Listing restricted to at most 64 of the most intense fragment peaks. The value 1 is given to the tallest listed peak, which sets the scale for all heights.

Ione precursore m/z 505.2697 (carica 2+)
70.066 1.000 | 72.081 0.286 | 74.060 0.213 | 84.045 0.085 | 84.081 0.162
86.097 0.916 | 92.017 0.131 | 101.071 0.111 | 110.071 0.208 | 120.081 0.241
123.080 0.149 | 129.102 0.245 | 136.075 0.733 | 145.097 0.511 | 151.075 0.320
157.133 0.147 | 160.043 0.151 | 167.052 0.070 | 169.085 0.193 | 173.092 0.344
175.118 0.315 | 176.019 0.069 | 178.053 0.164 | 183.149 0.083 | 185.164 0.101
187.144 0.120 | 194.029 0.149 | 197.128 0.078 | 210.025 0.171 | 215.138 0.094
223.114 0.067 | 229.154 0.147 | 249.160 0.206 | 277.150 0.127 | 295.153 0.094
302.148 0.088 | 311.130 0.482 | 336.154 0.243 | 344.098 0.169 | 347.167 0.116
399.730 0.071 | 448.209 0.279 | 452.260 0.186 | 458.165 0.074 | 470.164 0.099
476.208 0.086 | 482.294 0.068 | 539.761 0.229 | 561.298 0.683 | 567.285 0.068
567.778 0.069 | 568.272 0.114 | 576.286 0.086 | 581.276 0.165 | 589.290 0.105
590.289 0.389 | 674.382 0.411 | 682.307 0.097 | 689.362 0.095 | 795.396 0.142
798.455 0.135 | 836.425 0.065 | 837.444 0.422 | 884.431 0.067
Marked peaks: 86.097 [imm L/I]; 136.075 [imm Y]; 561.298 [y5]; 145.097 [a2]; 837.444 [y7]; 674.382 [y6]; 173.092 [b2]; 175.118 [y1]; 336.154 [b3]; 74.060 [a1]; 347.167 [y3]
Possible peptides: {"TAYLLTGDR": "99%"}
Calculated monoisotopic mass: 1008.5240 Da
Matched intensity: 36%
Residues whose order the peaks leave open: T1-A2, L5-T6, G7-D8

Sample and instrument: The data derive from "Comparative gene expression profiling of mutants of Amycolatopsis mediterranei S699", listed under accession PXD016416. Sample: Amycolatopsis mediterranei S699. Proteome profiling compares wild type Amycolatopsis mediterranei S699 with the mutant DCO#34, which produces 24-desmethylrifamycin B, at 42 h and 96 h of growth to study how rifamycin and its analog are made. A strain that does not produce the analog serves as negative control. Sample conditions: material: cells. Proteins were proteolysed with trypsin. Acquisition was done on Q Exactive.